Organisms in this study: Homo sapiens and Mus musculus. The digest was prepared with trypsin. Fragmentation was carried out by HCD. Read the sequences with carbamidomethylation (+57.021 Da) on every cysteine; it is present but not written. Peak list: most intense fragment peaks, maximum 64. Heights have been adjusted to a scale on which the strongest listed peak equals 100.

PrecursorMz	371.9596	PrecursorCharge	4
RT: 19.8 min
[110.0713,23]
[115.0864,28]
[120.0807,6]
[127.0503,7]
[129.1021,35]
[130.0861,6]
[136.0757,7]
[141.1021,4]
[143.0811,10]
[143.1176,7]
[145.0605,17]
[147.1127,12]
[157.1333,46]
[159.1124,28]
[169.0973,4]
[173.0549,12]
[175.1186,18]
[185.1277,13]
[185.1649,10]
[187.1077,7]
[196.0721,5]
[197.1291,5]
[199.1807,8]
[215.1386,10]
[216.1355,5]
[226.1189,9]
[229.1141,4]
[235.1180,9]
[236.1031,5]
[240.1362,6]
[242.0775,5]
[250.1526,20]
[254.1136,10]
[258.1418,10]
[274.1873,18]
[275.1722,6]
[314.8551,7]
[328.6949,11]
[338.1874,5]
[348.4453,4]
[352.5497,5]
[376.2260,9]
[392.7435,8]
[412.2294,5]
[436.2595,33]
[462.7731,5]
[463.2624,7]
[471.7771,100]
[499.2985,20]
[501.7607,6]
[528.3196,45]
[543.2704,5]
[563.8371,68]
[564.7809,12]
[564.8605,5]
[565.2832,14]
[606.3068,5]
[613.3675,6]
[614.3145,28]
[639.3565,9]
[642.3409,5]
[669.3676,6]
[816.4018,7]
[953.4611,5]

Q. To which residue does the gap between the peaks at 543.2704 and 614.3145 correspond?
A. The distance between the peaks is 71.0441, which fits the residue mass of alanine (A), 71.0371.

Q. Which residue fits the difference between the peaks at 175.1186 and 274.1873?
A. Here the gap is 99.0687, a match for valine (V) with its residue mass of 99.0684.

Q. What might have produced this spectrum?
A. DGSVAIASKPREVR [99%]

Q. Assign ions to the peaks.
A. 175.12: y1 +R; 274.19: y2 +V; 328.69: y5++ +PRE; 392.74: y6++ +K; 436.26: y7++ +S; 471.78: y8++ +A; 314.86: y8+++; 528.32: y9++ +I; 352.55: y9+++; 563.84: y10++ +A; 376.23: y10+++; 613.37: y11++ +V; 173.05: b2 +DG; 543.27: b6; 614.31: b7 +A; 639.36: y5-NH3; 462.77: y8-H2O++; 463.26: y8-NH3++; 242.08: b3-H2O; 145.06: a2; 157.13: int AI-CO; 159.11: int SV-CO; 169.10: int SV-H2O; 185.13: int AI; 187.11: int SV; 216.14: int SK

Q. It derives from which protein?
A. Succinyl-CoA:3-ketoacid coenzyme A transferase 1, mitochondrial (OXCT1, P55809, Homo sapiens), residues 177 to 190 (shared; other genes: 1).

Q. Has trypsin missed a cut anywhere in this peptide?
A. 1 altogether: after R11.

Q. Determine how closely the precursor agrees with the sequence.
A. Error in ppm: -0.9 (calculated m/z 371.9599).